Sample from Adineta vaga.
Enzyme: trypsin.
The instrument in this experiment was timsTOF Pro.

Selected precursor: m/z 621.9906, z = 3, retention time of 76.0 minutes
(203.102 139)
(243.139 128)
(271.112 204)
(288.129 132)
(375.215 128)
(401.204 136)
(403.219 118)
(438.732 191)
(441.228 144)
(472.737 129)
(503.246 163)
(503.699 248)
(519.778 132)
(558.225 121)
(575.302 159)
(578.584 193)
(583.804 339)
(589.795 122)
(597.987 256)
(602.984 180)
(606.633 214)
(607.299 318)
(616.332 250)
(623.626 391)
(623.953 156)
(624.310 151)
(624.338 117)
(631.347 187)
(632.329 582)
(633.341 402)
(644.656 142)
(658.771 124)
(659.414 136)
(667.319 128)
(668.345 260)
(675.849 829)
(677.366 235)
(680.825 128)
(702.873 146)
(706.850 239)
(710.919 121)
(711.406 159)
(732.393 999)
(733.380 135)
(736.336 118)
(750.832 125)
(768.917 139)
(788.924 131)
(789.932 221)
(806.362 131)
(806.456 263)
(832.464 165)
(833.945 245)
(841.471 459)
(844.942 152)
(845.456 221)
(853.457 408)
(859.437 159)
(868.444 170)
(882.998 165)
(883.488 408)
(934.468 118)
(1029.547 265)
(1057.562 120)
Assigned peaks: 401.204 = b4 | 503.246 = b10-H2O++ | 583.804 = y10++ | 602.984 = y16+++ | 631.347 = y5 | 632.329 = y11++ | 675.849 = y12++ | 732.393 = y13++ | 788.924 = y14++ | 841.471 = y7 | 844.942 = y15-NH3++ | 853.457 = y15++ | 1029.547 = y9
What it could be:
#1 GTEILSPHGMPLDLLDR (99%)
Mods: none; Molecular formula: C81H134N22O26S; Intensity explained: 34%; Bonds covered: 10 of 16; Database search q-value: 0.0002